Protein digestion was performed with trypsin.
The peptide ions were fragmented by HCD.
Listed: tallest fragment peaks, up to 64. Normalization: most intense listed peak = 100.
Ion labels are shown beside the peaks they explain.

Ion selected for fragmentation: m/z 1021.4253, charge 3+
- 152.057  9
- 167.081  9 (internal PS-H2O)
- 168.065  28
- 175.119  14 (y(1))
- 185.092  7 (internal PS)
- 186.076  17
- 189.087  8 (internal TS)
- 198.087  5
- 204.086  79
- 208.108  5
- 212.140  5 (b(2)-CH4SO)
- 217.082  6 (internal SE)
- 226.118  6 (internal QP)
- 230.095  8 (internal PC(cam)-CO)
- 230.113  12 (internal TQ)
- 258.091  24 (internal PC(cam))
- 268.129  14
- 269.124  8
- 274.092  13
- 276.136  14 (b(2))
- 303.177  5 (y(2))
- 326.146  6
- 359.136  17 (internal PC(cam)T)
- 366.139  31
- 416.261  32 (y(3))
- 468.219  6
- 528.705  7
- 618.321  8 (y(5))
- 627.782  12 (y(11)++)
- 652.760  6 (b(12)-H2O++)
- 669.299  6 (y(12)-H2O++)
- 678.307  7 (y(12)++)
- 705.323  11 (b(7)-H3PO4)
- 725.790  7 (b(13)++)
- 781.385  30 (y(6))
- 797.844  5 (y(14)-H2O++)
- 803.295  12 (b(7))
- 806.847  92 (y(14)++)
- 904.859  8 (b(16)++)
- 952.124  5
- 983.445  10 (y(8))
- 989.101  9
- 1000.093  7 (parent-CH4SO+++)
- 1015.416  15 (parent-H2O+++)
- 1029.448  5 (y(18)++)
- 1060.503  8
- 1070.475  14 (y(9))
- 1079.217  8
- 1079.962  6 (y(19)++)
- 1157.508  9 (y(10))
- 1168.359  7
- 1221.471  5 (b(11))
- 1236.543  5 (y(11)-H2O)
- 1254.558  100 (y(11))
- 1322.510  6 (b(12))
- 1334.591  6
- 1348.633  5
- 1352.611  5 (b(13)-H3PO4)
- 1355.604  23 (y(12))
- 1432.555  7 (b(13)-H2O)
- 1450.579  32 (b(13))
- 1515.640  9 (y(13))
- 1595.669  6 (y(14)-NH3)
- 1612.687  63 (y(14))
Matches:
- M(ox)KS(ph)SSSVTTSETQPC(cam)TPSSSDYSDLQR (30%)
- M(ox)KSS(ph)SSVTTSETQPC(cam)TPSSSDYSDLQR (25%)
- M(ox)KSSS(ph)SVTTSETQPC(cam)TPSSSDYSDLQR (25%)
- M(ox)KSSSS(ph)VTTSETQPC(cam)TPSSSDYSDLQR (15%)